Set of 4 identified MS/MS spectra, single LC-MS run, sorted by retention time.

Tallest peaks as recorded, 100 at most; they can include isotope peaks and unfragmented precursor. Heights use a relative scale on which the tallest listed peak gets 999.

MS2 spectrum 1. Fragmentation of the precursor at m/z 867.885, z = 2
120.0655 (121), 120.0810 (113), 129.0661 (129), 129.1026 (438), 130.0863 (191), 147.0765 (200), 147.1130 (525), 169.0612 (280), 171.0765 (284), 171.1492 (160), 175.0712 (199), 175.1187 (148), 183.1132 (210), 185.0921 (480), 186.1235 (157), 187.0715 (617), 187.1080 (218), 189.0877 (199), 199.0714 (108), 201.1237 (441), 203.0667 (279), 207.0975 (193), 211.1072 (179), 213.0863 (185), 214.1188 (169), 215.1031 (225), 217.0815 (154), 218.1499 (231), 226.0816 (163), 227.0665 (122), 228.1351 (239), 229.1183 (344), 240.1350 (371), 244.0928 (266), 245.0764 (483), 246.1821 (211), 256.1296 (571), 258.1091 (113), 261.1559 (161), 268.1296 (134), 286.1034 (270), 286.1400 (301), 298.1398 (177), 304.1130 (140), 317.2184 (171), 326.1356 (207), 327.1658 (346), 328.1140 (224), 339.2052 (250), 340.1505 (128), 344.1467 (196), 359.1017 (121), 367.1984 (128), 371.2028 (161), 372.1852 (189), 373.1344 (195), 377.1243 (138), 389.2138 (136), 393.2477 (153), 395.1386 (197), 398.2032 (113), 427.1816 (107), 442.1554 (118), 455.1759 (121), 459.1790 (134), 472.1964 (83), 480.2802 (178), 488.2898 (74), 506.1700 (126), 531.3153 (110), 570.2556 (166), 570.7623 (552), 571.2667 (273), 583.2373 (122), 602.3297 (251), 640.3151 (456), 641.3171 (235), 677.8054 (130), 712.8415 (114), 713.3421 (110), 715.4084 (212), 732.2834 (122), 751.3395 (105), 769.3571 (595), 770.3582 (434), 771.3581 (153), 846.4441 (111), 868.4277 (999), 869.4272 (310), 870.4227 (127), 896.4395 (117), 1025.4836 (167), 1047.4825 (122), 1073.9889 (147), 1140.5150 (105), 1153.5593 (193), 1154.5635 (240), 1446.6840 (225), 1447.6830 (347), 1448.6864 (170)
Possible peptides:
1. QDLDSEEEEEDVVAK (90%)
Molecular formula: C70H111N17O34; Matched intensity: 14%
Assigned peaks: 147.1130 is y1, 218.1499 is y2, 317.2184 is y3, 531.3153 is y5, 1047.4825 is y9, 244.0928 is b2, 129.1026 is y1-H2O, 130.0863 is y1-NH3, 201.1237 is y2-NH3, 226.0816 is b2-H2O, 227.0665 is b2-NH3, 340.1505 is b3-NH3, 455.1759 is b4-NH3

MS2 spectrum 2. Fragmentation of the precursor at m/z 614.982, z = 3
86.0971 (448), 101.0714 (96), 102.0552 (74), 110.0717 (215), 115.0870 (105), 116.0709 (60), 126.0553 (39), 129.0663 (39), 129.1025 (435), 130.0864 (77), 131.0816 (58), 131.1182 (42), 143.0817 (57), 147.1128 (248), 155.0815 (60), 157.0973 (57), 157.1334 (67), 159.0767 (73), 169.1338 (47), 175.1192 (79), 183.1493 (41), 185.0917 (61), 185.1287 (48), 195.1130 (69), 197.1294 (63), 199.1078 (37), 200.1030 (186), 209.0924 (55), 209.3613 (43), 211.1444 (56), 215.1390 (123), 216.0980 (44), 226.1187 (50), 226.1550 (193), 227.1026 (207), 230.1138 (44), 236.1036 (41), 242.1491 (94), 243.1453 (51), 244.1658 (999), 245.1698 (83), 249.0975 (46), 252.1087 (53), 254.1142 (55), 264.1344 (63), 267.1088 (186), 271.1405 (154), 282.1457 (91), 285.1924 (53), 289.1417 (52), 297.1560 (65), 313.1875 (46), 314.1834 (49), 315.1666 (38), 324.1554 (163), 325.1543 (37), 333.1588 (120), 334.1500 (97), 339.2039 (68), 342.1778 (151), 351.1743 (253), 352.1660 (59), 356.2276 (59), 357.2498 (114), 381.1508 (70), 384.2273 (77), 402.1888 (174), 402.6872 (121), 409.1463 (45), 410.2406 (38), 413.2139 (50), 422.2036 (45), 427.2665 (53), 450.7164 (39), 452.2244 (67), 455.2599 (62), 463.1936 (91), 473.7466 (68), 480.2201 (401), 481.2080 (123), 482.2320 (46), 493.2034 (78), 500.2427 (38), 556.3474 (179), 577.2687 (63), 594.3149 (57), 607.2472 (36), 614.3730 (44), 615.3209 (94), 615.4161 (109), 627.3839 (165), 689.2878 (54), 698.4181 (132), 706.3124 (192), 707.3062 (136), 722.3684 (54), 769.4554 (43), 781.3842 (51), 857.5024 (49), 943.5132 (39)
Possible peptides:
1. VNHEPEPPSSAAAGAALPK (99%)
Molecular formula: C80H127N23O27; Matched intensity: 72%
Assigned peaks: 147.1128 is y1, 244.1658 is y2, 357.2498 is y3, 556.3474 is y6, 627.3839 is y7, 698.4181 is y8, 769.4554 is y9, 943.5132 is y11, 351.1743 is b3, 480.2201 is b4, 577.2687 is b5, 289.1417 is b5^2+, 706.3124 is b6, 402.1888 is b7^2+, 450.7164 is b8^2+, 129.1025 is y1-H2O, 130.0864 is y1-NH3, 226.1550 is y2-H2O, 334.1500 is b3-NH3, 463.1936 is b4-NH3, 689.2878 is b6-NH3, 452.2244 is a4, 101.0714 is AG-CO internal, 115.0870 is AA-CO internal, 129.0663 is AG internal, 131.0816 is SA-CO internal, 143.0817 is AA internal, 157.0973 is PS-CO internal, 157.1334 is AL-CO internal, 159.0767 is SA internal, 183.1493 is LP-CO internal, 185.0917 is PS internal, 185.1287 is AL internal, 195.1130 is PP internal, 199.1078 is EP-CO internal, 200.1030 is AAG internal, 209.0924 is EP-H2O internal, 211.1444 is LP internal, 227.1026 is EP internal, 230.1138 is SAA internal, 249.0975 is HE-H2O internal, 252.1087 is NH internal, 264.1344 is PPS-H2O internal, 267.1088 is HE internal, 271.1405 is AAAG internal, 282.1457 is PPS internal, 313.1875 is GAAL internal, 324.1554 is PEP internal, 381.1508 is NHE internal, 493.2034 is HEPE internal, 86.0971 is Imm-L/I, 102.0552 is Imm-E, 110.0717 is Imm-H, 245.1698 is y2 13C, 402.6872 is b7^2+ 13C

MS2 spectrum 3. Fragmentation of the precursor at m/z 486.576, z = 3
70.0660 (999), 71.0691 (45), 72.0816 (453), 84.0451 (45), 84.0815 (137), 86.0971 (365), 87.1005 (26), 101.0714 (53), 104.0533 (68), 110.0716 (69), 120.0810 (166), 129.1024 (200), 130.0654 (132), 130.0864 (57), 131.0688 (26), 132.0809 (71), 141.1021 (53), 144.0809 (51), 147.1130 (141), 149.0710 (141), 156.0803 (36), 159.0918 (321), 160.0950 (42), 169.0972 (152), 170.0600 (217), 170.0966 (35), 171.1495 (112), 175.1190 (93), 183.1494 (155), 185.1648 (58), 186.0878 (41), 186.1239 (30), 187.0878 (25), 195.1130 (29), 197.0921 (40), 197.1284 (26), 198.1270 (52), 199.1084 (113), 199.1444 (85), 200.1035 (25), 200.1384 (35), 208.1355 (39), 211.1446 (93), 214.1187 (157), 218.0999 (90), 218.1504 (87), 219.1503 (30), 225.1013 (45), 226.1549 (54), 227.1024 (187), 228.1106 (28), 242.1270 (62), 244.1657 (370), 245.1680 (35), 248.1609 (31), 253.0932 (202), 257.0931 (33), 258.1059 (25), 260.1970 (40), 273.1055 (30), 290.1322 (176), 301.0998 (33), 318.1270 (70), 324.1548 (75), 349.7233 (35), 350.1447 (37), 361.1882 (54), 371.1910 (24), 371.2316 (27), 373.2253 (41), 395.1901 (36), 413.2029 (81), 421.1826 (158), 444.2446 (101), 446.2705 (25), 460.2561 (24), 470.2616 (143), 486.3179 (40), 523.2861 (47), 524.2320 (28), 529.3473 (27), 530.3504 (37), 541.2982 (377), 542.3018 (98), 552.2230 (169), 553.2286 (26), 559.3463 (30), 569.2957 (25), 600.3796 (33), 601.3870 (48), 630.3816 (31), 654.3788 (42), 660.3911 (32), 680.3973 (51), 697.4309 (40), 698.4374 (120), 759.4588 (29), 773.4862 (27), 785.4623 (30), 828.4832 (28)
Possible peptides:
1. DHPAMPEPLPEPK (99%)
Molecular formula: C65H100N16O20S; Matched intensity: 38%
Assigned peaks: 147.1130 is y1, 244.1657 is y2, 470.2616 is y4, 680.3973 is y6, 253.0932 is b2, 350.1447 is b3, 421.1826 is b4, 552.2230 is b5, 129.1024 is y1-H2O, 130.0864 is y1-NH3, 226.1549 is y2-H2O, 225.1013 is a2, 524.2320 is a5, 324.1548 is PEP internal, 70.0660 is Imm-P, 84.0451 is Imm-E-H2O, 84.0815 is Imm-K-NH3, 86.0971 is Imm-L/I, 104.0533 is Imm-M, 110.0716 is Imm-H, 71.0691 is Imm-P 13C, 87.1005 is Imm-L/I 13C, 245.1680 is y2 13C, 553.2286 is b5 13C

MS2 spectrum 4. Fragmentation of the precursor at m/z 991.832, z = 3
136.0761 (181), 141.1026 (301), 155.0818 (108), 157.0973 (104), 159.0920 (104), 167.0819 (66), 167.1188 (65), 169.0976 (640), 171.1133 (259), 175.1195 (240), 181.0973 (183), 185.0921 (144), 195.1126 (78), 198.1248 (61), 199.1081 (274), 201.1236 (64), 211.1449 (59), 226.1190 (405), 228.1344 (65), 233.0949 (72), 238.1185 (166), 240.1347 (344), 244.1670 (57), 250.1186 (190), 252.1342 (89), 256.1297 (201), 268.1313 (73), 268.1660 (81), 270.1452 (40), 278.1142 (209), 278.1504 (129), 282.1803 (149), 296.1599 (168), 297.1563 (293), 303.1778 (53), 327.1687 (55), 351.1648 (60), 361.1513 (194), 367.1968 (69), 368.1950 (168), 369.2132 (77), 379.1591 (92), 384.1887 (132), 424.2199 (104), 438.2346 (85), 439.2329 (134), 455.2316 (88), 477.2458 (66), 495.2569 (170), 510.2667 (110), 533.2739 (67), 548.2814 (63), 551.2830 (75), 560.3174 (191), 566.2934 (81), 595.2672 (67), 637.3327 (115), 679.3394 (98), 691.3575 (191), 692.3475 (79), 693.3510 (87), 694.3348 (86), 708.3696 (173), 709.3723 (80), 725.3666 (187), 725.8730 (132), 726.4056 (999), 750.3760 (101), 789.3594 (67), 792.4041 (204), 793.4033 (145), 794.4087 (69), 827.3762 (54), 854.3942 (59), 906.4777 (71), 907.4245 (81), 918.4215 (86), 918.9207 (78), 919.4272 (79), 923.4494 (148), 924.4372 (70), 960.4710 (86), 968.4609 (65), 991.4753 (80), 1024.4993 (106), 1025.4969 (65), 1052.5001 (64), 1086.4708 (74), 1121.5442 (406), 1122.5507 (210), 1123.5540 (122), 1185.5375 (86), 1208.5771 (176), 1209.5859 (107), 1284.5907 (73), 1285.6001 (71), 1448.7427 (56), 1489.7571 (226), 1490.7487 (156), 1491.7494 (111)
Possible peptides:
1. APGSSYPTHM[Oxidation]QVVLPALSPTMTMGTVQR (95%)
Molecular formula: C128H209N35O40S3; Matched intensity: 34%
Assigned peaks: 175.1195 is y1, 303.1778 is y2, 560.3174 is y5, 691.3575 is y6, 792.4041 is y7, 923.4494 is y8, 1024.4993 is y9, 1121.5442 is y10, 1208.5771 is y11, 1489.7571 is y14, 169.0976 is b2, 226.1190 is b3, 141.1026 is a2, 198.1248 is a3, 282.1803 is LPA internal, 369.2132 is PALS internal, 136.0761 is Imm-Y, 793.4033 is y7 13C, 794.4087 is y7 13C2, 1025.4969 is y9 13C, 1122.5507 is y10 13C, 1123.5540 is y10 13C2, 1209.5859 is y11 13C, 1490.7487 is y14 13C, 1491.7494 is y14 13C2

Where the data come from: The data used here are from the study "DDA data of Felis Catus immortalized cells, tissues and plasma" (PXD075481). Sample: Felis catus. The sample: material: brain tissue; health: healthy. Protease: trypsin. For these measurements the instrument was Q Exactive HF and fragmentation was done by HCD.